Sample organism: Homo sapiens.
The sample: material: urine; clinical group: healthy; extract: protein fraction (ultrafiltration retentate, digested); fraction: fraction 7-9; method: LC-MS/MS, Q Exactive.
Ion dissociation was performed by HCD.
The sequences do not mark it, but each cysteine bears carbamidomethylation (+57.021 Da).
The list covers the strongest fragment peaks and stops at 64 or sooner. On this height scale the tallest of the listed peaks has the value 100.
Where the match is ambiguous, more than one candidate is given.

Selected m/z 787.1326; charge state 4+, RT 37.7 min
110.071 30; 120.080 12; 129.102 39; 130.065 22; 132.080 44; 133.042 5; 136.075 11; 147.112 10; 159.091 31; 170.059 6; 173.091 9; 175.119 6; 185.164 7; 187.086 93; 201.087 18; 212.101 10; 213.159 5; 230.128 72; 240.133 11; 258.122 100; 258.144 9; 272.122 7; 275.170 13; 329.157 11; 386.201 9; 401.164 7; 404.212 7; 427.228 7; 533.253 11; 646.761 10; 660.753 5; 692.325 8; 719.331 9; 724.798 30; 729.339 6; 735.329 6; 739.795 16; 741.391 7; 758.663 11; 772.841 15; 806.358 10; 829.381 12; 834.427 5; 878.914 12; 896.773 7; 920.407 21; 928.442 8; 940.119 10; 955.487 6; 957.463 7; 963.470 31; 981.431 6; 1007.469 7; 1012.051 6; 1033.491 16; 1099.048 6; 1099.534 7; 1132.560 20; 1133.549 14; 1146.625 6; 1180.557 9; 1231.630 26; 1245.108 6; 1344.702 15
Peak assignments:
147.112 y1 +K
275.170 y2 +Q
404.212 y3 +E
533.253 y4 +E
719.331 y5 +W
806.358 y6 +S
920.407 y7 +N
1033.491 y8 +I
1132.560 y9 +V
1231.630 y10 +V
1344.702 y11 +L
741.391 y12 2+ +H
1099.048 y18 2+
1180.557 y19 2+ +Y
896.773 y22 3+ +AEK
963.470 y24 3+ +AE
258.122 b2 +AW
329.157 b3 +A
1007.469 b17 2+
129.102 y1-H2O
258.144 y2-NH3
386.201 y3-H2O
230.128 a2
173.091 internal AE-CO
185.164 internal LV-CO
201.087 internal AE
213.159 internal LV
272.122 internal AEA
401.164 internal AEAE
110.071 imm. H
133.042 imm. C(cam)
136.075 imm. Y
159.091 imm. W
Plausible peptides:
* AWAEAEKYCQLENAHLVVINSWEEQK [confident]
Formula: C140H209N37O44S; Calculated mass: 3144.4975 Da; Error: +1.2 ppm; Matched intensity: 59%; Backbone bonds with an ion: 17 of 25; Protein: Asialoglycoprotein receptor 2 (ASGR2, P07307); Residues: 197-222; Observed mass: 3144.501 Da